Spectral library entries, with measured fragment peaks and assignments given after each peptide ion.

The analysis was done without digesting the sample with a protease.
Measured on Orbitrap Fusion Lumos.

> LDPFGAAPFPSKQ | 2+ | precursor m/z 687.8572
120.081 6 imm F
129.102 8
130.049 2 y1-17
136.075 3
147.076 6 y1
171.112 2
183.112 2
185.092 1 int(PS)
199.107 8
201.123 5 a2
217.133 16 int(PF-28)
229.118 6 b2
233.149 2
233.164 2
245.076 3
245.128 10 int(PF)
275.170 6 y2
302.148 7 int(PFG)
312.191 4
326.170 2 b3
330.201 46
345.191 3
347.171 2 int(FGAA)
360.154 2 int(DPF)
362.202 2 y3
373.186 10 int(PFGA)
416.227 7
428.210 2
431.259 2
441.242 1 y4-18
444.222 17 int(PFGAA)
459.254 42 y4
488.211 3
525.271 2 y10^2
530.260 3 b5
557.306 8 int(PFPSK)
559.250 5
569.162 2
601.295 7 b6
606.323 5 y5
625.364 18
628.343 3
660.350 2
672.333 10 b7
703.375 55 y6
744.368 2
756.304 3
756.406 2 y7-18
774.413 24 y7
802.474 2
813.392 2
834.382 2
845.450 9 y8
872.428 5
902.470 55 y9
916.454 4 b9
983.459 2
1000.523 5
1049.539 25 y10
1069.481 3
1128.569 4
1146.591 100 y11
1261.616 3 y12
1299.514 5
Posterior probability: 99%

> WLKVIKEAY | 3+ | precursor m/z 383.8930
119.049 4
120.080 8
123.044 3
129.102 86
130.065 8
132.081 37
136.075 46 imm Y
141.102 2
143.081 10
155.117 2
158.060 9
159.091 47 imm W
165.054 20
170.060 100
173.092 2
182.081 32 y1
185.164 4
191.084 13
197.165 3
201.086 3
219.079 4
240.134 9
242.185 16
243.148 6
252.170 11
253.117 4 y2
258.144 3
267.148 4
272.175 7 a2
280.165 5
283.143 3
313.260 3
323.242 3
329.181 9 int(KEA)
331.164 3
341.254 9 int(LKV)
351.237 3
357.176 5
369.248 2
371.227 5 int(IKE)
411.238 20 b3-17
426.341 3
442.265 5 int(IKEA)
452.285 5
464.249 3
470.260 3
470.296 10 int(VIKE)
482.314 12
509.289 10
510.254 33 y4
510.305 10 b4-17
527.333 4 b4
541.333 11
580.379 3
595.395 8
623.338 17 y5
669.430 4
676.401 4
722.407 14 y6
782.512 5
804.493 3
833.475 5 y7-17
850.503 13 y7
1086.627 3
Posterior probability: 99%